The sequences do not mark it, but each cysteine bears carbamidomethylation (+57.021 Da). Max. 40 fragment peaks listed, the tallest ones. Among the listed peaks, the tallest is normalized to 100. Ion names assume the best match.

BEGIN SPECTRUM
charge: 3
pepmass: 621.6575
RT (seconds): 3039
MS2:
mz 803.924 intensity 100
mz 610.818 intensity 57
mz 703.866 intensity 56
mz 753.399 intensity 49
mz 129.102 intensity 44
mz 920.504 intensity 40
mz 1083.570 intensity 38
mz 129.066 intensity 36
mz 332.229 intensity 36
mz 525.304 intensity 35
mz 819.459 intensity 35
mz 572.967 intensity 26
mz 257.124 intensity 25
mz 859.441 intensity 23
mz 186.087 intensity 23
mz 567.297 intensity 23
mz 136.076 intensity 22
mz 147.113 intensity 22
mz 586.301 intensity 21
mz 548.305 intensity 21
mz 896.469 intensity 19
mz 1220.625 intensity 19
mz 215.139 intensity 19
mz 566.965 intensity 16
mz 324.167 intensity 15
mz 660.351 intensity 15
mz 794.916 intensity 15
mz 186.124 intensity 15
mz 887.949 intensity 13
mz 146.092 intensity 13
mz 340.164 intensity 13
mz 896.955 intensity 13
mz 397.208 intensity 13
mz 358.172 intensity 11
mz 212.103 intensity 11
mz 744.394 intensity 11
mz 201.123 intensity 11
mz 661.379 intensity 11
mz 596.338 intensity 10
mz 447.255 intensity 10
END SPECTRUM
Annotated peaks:
147.113  y1 +K
332.229  y3 +GK
447.255  y4 +D
548.305  y5 +T
819.459  y8 +GTL
920.504  y9 +T
1083.570  y10 +Y
1220.625  y11 +H
610.818  y11(2+)
660.351  y12(2+) +V
703.866  y13(2+) +S
753.399  y14(2+) +V
803.924  y15(2+) +T
896.469  y17(2+) +GQ
129.066  b2 +AG
257.124  b3 +Q
358.172  b4 +T
129.102  y1-H2O
744.394  y14-H2O(2+)
794.916  y15-H2O(2+)
859.441  y16-NH3(2+)
887.949  y17-NH3(2+)
340.164  b4-H2O
186.087  int. GQ
186.124  int. GK
201.123  int. TV
215.139  int. TL
324.167  int. SVH
136.076  immonium Y
Candidate peptides:
* AGQTVSVHYTGTLTDGKK: near certain
PTMs: none
Chemical formula: C80H131N23O28
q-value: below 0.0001
Residues whose order the peaks leave open: G11-L13, G16-K17

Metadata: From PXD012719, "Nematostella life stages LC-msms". The sample material stems from Nematostella vectensis. Protease: trypsin. The mass spectrometer used was Q Exactive, with HCD as the fragmentation method.